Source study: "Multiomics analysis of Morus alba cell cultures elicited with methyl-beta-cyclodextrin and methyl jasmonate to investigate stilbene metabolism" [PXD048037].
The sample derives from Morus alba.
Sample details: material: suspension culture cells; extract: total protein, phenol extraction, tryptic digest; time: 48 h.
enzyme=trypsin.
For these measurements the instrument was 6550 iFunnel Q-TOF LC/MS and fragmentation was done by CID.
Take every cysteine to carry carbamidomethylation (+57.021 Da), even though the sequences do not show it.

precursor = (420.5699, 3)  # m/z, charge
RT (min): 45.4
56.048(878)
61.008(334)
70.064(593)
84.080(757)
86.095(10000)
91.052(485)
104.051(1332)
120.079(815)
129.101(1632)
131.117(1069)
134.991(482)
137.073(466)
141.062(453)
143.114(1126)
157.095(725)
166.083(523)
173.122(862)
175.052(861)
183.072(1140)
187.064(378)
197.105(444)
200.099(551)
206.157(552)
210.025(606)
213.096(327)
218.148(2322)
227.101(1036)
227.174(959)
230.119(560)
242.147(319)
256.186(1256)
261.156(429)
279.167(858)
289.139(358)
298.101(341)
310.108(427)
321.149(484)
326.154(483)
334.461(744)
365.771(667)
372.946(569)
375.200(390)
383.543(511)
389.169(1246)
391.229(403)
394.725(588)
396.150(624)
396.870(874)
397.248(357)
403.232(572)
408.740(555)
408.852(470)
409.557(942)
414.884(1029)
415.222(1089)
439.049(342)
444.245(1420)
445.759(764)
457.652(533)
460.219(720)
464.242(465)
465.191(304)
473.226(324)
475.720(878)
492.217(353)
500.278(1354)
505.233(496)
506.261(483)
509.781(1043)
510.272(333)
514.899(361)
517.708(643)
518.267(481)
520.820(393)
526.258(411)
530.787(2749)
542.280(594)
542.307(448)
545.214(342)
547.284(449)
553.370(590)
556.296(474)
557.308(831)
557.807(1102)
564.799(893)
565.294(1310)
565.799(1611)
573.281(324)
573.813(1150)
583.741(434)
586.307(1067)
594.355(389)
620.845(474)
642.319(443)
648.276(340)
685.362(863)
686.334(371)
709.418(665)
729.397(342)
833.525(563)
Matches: {"LQEGFKLPEAK": "90%"}
PTMs: none
Formula: C58H94N14O17
Theoretical neutral mass: 1258.6921 Da
Precursor mass error: -3.4 ppm
Matched intensity: 35%
Bond coverage: 6 of 10
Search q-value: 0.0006
Residues whose order the peaks leave open: E3-K6, P8-E9
Marked peaks: 70.064 -> P immonium, 84.080 -> K-NH3 immonium, 86.095 -> L/I immonium, 120.079 -> F immonium, 129.101 -> y1-H2O+, 218.148 -> y2+, 242.147 -> b2+, 279.167 -> y5++, 408.740 -> b7++, 444.245 -> y4+, 509.781 -> y9++, 557.308 -> b10++, 557.807 -> b10++ iso1, 564.799 -> y10-H2O++, 565.294 -> y10-NH3++, 565.799 -> y10-NH3++ iso1, 573.813 -> y10++, 685.362 -> b6-H2O+